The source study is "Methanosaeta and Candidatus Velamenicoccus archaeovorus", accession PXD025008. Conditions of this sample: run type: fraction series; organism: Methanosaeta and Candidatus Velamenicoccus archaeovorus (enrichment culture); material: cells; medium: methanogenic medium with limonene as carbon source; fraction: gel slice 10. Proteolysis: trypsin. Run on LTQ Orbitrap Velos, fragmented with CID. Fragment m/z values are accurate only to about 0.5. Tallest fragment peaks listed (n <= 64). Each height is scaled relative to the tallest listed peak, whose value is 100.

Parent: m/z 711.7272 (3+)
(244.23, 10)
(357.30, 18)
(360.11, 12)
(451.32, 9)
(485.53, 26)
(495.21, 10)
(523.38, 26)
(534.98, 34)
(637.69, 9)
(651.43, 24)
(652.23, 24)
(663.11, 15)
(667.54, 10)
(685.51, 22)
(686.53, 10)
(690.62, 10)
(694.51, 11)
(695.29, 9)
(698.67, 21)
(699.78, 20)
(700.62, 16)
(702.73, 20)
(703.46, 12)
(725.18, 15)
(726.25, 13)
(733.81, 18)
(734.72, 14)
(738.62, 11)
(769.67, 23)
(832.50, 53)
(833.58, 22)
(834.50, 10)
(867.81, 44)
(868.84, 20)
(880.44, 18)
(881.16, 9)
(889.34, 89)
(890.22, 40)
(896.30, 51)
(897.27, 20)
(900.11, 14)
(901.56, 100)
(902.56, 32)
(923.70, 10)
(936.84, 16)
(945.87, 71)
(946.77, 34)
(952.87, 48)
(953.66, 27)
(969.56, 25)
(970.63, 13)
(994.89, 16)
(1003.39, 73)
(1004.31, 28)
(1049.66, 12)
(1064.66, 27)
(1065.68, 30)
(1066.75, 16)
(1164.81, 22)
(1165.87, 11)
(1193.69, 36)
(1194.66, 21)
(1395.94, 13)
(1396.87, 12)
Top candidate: KTLGPVAAPTEVHFVNDLPK
Match confidence: secure
Elemental formula: C98H157N25O28
Intensity explained: 54%
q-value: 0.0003
Order taken from the database: P5-V6, P9-E11, V15-D17, P19-K20
Fragment matches: y2 at 244.23 | y3 at 357.30 | y8^2 at 485.53 | y9^2 at 534.98 | b13^2 at 651.43 | b7 at 667.54 | y6 at 685.51 | y6 13C at 686.53 | y12^2 at 698.67 | b14^2 or y13-H2O^2 at 725.18 | y13^2 at 733.81 | b8 at 738.62 | y14^2 at 769.67 | y7 at 832.50 | y7 13C at 833.58 | y16^2 at 867.81 | b17^2 at 889.34 | y17^2 at 896.30 | b18^2 at 945.87 | y18^2 at 952.87 | y8 at 969.56 | y8 13C at 970.63 | y19^2 at 1003.39 | b11 at 1065.68 | b11 13C at 1066.75 | b12 at 1164.81 | b12 13C at 1165.87 | y12 at 1395.94 | y12 13C at 1396.87